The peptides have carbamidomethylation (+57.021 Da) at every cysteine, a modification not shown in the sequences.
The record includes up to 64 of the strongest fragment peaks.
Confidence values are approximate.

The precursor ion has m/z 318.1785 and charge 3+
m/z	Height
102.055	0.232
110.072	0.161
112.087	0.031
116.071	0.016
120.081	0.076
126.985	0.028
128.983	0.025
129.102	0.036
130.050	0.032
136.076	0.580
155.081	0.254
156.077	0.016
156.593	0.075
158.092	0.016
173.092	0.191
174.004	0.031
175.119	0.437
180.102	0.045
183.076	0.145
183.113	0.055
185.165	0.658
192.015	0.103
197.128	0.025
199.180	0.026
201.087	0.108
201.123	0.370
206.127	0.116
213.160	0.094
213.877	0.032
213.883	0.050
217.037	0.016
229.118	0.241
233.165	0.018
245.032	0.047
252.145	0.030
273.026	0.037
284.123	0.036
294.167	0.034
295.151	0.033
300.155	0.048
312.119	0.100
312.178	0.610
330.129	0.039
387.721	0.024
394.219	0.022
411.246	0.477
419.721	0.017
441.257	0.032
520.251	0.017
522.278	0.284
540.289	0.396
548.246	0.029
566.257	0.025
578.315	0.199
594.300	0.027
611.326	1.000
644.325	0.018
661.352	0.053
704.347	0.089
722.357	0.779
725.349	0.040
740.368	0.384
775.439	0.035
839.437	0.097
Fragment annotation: 175.119 is y1 +R, 312.178 is y2 +H, 156.593 is y2^2+, 411.246 is y3 +V, 206.127 is y3^2+, 540.289 is y4 +E, 611.326 is y5 +A, 740.368 is y6 +E, 839.437 is y7 +V, 213.160 is b2 +LV, 158.092 is y1-17, 294.167 is y2-18, 295.151 is y2-17, 394.219 is y3-17, 522.278 is y4-18, 594.300 is y5-17, 722.357 is y6-18, 185.165 is a2, 173.092 is EA-28 internal, 183.076 is EA-18 internal, 201.087 is EA internal, 201.123 is VE-28 internal, 229.118 is VE internal, 300.155 is VEA internal, 312.119 is EAE-18 internal, 330.129 is EAE internal, 102.055 is immonium E, 110.072 is immonium H, 112.087 is immonium R-17
Suggested sequence: LVEAEVHR 0.99
Modified residues: none
Calculated monoisotopic mass: 951.5138 Da
Matched intensity: 77%
Cleavages seen: 7 of 7
Organism: Homo sapiens
Observed mass: 951.514 Da

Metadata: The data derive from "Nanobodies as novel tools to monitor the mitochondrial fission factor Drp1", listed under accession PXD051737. Origin (species): Homo sapiens. Sample details: strain: HEK293; material: cell lysate pull-down (bound fraction); extract: nanotrap immunoprecipitation. The proteins had been digested by trypsin. Data were collected on Q Exactive HF. The software merged each recognised isotope cluster into one peak at charge 1.